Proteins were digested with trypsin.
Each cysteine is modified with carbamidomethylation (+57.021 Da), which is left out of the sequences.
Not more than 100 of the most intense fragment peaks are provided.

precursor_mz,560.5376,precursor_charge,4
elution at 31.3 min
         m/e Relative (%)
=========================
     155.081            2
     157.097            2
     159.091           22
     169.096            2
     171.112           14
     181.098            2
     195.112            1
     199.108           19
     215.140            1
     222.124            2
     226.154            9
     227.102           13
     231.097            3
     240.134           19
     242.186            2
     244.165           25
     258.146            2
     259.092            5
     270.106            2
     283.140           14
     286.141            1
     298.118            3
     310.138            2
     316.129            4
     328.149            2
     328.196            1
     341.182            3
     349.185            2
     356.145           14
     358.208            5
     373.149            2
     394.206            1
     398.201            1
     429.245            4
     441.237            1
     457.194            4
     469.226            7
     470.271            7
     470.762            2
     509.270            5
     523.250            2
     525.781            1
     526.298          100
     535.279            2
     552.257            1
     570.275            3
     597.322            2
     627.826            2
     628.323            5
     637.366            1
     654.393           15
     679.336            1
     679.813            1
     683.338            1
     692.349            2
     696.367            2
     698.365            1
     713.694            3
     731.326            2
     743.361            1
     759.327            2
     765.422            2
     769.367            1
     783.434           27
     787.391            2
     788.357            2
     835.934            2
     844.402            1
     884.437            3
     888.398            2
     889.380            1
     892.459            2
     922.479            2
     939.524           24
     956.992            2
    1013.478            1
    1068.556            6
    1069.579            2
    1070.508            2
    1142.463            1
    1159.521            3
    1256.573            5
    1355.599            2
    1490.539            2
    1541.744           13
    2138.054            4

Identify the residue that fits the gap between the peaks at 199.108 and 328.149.
gap=129.041; residue=glutamate (E); residue mass=129.043

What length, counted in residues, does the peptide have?
20 residues in total.

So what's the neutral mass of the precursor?
The value is 2238.121 Da, the product of (m/z − 1.00728) and 4.

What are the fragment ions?
244.165: y2
358.208: y3
429.245: y4
526.298: y5
654.393: y6
783.434: y7
939.524: y9
470.271: y9++
1068.556: y10
627.826: y11++
692.349: y12++
1541.744: y14
2138.054: y19
199.108: b2
328.149: b3
457.194: b4
570.275: b5
698.365: b6
226.154: y2-H2O
341.182: y3-NH3
509.270: y5-NH3
637.366: y6-NH3
765.422: y7-H2O
525.781: y10-H2O++
683.338: y12-H2O++
181.098: b2-H2O
310.138: b3-H2O
171.112: a2
157.097: int. GV
169.096: int. PA
227.102: int. PE
231.097: int. TE
240.134: int. EK-H2O
242.186: int. LK
258.146: int. EK
259.092: int. EE
283.140: int. PAN
286.141: int. EGV
298.118: int. EW-H2O
316.129: int. EW
356.145: int. PEE
373.149: int. WEG
469.226: int. PEEL
597.322: int. PEELK
159.091: immonium W

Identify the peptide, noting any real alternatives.
TPEELKGTEWEGVEKPANPK (prob. 99%)